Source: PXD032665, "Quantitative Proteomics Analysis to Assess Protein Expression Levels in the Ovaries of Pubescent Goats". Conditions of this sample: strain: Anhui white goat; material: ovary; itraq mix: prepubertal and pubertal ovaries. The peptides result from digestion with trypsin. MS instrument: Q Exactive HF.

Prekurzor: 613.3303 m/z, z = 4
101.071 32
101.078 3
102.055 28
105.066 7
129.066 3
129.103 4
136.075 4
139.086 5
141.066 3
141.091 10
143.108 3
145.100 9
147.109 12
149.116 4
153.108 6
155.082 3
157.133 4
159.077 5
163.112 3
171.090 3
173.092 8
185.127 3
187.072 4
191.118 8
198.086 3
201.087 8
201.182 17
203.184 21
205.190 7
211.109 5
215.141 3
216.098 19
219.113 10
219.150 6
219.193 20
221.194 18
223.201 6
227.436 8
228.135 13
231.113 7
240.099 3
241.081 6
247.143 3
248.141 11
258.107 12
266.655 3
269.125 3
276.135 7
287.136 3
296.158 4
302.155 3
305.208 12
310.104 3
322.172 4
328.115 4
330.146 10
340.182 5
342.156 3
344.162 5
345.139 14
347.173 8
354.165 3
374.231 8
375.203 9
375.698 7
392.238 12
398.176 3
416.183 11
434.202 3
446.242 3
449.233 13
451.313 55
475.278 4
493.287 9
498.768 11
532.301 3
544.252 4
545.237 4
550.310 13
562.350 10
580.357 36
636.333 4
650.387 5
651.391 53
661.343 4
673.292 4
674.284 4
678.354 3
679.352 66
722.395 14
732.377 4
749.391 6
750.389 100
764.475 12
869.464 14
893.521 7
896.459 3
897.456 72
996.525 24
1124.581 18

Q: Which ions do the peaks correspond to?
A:
451.313	y1
580.357	y2
651.391	y3
764.475	y4
893.521	y5
392.238	b1
493.287	b2
550.310	b3
679.352	b4
750.389	b5
897.456	b6
996.525	b7
1124.581	b8
562.350	y2-H2O
374.231	y4-NH3²⁺
475.278	b2-H2O
532.301	b3-H2O
661.343	b4-H2O
732.377	b5-H2O
722.395	a5
869.464	a6
141.066	TG-H2O internal
157.133	IA-CO internal
159.077	TG internal
173.092	EA-CO internal
185.127	IA internal
187.072	GE internal
191.118	AF-CO internal
198.086	SQ-H2O internal
201.087	EA internal
216.098	SQ internal
219.113	AF internal
219.150	FV-CO internal
247.143	FV internal
258.107	QE internal
345.139	SQE internal
375.203	FVQ internal
434.202	QFAS internal
101.071	imm Q
102.055	imm E

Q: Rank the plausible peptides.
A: [iTRAQ8plex]-STGEAFVQFASQEIAEK[iTRAQ8plex]
Reliability: 99%
Alternatives: n/a

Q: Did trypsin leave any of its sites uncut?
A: Zero.

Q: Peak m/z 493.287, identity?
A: What appears at m/z 493.287 is b2, namely the first 2 residues (ST), charge 1+.

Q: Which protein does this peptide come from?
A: RRM domain-containing protein (A0A8C2R092), residues 151 to 167; it is shared, with other genes numbering 5.

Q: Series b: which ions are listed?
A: b1, b2, b3, b4, b5, b6, b7 and b8.